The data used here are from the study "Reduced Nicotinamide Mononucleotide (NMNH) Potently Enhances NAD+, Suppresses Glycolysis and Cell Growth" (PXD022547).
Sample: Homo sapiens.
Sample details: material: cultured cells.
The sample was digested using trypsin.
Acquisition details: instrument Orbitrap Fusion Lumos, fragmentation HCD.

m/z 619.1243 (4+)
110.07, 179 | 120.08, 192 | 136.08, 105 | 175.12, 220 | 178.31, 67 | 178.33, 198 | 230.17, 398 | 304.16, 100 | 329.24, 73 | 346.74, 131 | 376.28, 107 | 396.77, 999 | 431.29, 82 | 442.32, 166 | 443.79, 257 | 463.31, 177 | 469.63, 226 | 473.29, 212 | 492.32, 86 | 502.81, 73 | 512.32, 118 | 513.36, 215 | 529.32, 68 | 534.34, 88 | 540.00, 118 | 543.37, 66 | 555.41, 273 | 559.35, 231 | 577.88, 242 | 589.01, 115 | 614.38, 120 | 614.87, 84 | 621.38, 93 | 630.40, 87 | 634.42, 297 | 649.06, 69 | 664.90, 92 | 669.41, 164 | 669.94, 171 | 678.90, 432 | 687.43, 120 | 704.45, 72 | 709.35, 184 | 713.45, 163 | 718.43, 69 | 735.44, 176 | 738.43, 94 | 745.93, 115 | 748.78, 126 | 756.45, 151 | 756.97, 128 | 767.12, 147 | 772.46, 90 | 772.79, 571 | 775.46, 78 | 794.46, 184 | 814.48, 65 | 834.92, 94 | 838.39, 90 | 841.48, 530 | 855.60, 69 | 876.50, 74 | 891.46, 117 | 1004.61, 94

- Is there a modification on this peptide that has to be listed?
  Yes, as follows: a TMT 6/10/11-plex tag on the N-terminus, a TMT 6/10/11-plex tag on K4 and a TMT 6/10/11-plex tag on K14.

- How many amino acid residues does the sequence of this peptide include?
  15 residues in total.

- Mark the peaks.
  y1 +R = 175.12, y4 2+ +FIK(+229.16) = 396.77, y6 +PD = 1004.61, y6 2+ = 502.81, y7 2+ +L = 559.35, y10 2+ +PFE = 745.93, y11 2+ +P = 794.46, y12 3+ +K(+229.16) = 649.06, b3 +(+229.16)-GIE = 529.32, b4 2+ +K(+229.16) = 443.79, b5 2+ +P = 492.32, b7 2+ +PF = 614.38, b8 2+ +E = 678.90, b9 2+ +L = 735.44, b11 2+ +PD = 841.48, b14 3+ +FIK(+229.16) = 767.12, b10-NH3 2+ = 775.46, precursor-NH3 4+ = 614.87, Imm-F = 120.08, whole tag = 230.17

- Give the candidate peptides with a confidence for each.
  (+229.16)-GIEK(+229.16)PPFELPDFIK(+229.16)R
Confidence in the match: very strong
Runners-up: none in contention
Probably mixed in: (+229.16)-ATAPVSFNYYGVVTGPSASK(+229.16) (4+), giving y1 = 376.28, y2 = 463.31, b3 = 473.29, y3 = 534.34, y4 = 621.38, b5 = 669.41, y5 = 718.43, b6 = 756.45, y7 = 876.50